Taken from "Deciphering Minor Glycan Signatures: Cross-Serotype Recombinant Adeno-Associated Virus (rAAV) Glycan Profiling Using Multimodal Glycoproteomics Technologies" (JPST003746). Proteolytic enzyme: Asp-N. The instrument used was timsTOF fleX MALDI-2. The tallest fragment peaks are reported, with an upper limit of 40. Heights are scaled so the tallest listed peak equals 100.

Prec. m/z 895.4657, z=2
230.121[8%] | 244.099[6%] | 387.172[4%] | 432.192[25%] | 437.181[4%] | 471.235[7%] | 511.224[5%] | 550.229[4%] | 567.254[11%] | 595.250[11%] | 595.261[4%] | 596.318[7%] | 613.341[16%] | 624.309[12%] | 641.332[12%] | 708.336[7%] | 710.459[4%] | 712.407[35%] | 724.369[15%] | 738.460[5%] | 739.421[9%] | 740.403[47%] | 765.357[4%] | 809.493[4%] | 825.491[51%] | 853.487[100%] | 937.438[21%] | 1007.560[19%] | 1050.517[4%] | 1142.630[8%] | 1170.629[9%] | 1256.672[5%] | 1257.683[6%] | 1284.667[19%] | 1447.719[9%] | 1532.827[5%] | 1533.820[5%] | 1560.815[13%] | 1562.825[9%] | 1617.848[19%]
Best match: DQARGLVLPGYNYLGPG
Conf.: 99%
Could also be: none close
Elemental formula: C81H124N22O24 | Monoisotopic mass: 1788.9159 Da | Mass error: +0.5 ppm | Explained intensity: 81% | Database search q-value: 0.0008 | Neutral mass: 1788.917 Da
Peak labels:
853.487 → b8
825.491 → a8
740.403 → b7
712.407 → a7
937.438 → y9
1617.848 → b15
1007.560 → b10
1284.667 → b12
613.341 → a6
724.369 → b13²⁺
1560.815 → b14
641.332 → b6
624.309 → b6-NH3
595.250 → int PGYNY
1170.629 → b11
1447.719 → b13
1142.630 → a11
471.235 → b4
708.336 → int PGYNYL
1257.683 → a12 isotope
1533.820 → a14 isotope
1256.672 → a12
511.224 → b5-NH3
1532.827 → a14
1050.517 → y10